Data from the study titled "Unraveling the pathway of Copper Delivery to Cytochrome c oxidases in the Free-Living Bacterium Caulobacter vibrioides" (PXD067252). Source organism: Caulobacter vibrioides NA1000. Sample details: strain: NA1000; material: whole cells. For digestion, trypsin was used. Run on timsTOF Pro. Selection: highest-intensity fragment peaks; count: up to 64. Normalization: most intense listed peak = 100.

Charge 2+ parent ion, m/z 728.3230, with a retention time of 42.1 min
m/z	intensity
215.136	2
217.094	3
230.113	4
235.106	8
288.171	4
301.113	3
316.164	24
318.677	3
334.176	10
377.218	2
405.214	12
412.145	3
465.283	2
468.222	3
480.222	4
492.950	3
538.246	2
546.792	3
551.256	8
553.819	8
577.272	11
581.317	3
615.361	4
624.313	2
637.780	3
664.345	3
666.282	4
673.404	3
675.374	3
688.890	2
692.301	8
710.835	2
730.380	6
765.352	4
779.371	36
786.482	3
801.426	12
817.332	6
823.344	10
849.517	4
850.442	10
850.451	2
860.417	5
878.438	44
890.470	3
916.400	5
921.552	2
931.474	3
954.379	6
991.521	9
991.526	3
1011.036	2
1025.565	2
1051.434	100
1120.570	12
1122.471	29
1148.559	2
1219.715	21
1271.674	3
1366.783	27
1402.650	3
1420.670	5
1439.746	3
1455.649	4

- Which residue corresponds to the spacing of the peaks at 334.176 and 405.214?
  gap=71.038; residue=alanine (A); residue mass=71.037

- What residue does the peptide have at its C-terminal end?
  Arginine, i.e. R.

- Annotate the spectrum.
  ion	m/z
y4	577.272
y5	692.301
y6	823.344
y7	954.379
y8	1051.434
y9	1122.471
b2	235.106
b3	334.176
b4	405.214
b2-H2O	217.094
b3-H2O	316.164
a4	377.218
precursor	1455.649

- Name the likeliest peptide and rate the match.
  1) FSVAPMMDWTDR - 99%